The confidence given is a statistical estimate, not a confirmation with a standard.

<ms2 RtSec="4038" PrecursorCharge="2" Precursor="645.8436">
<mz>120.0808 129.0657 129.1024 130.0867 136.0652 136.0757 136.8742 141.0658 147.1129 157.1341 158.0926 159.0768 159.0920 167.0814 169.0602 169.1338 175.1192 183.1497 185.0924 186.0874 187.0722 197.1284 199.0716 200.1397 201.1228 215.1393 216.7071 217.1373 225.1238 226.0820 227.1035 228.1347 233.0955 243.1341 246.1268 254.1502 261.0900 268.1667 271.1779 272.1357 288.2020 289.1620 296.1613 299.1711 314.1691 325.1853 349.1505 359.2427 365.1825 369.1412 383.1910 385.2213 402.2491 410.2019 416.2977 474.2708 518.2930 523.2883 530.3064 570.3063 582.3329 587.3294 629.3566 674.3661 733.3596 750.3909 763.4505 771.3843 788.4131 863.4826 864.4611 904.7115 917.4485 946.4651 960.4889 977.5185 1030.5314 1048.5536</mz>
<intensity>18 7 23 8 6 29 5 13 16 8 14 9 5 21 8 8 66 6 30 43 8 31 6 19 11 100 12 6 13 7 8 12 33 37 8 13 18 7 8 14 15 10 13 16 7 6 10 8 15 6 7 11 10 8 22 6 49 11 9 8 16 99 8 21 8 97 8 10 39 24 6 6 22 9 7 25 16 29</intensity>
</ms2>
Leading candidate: ELANLYGQINR, 0.99
Modifications: none
Formula: C56H91N17O18
Theoretical neutral mass: 1289.6728 Da
Precursor error: -0.1 ppm
Matched intensity: 53%
Bonds covered: 9 of 10
Protein: SsrA-binding protein (smpB, B4F065)
Organism: Proteus mirabilis
Precursor neutral mass: 1289.673 Da
Residues the ladder does not order: E1-L2
Peak identities:
215.1393 → a2
587.3294 → y5
750.3909 → y6
175.1192 → y1
186.0874 → internal-AN
243.1341 → b2
136.0757 → immonium Y
1048.5536 → y9
977.5185 → y8
863.4826 → y7
200.1397 → internal-NL-CO
299.1711 → internal-LAN
158.0926 → y1-NH3
272.1357 → y2-NH3
296.1613 → b3-H2O
225.1238 → b2-H2O
228.1347 → internal-NL
523.2883 → b5-H2O
385.2213 → y3-NH3
402.2491 → y3
349.1505 → internal-YGQ
289.1620 → y2
530.3064 → y4
733.3596 → y6-NH3
570.3063 → y5-NH3
410.2019 → b4-H2O
960.4889 → y8-NH3
314.1691 → b3
Probably co-isolated: EMLENSPMALR (2+, m/z 645.81): b2 261.0900, y2 288.2020, y3 359.2427, y6 674.3661, y7 788.4131, y8 917.4485, y9 1030.5314

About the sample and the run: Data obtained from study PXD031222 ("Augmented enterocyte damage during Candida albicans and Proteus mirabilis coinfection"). The study's record names Candida albicans and Proteus mirabilis HI4320. Experimental condition: strain: HI4320; medium: KBM cell culture medium; treatment: none (unconditioned medium); time: 5 h. Cleaved with trypsin. The instrument in this experiment was Q Exactive HF.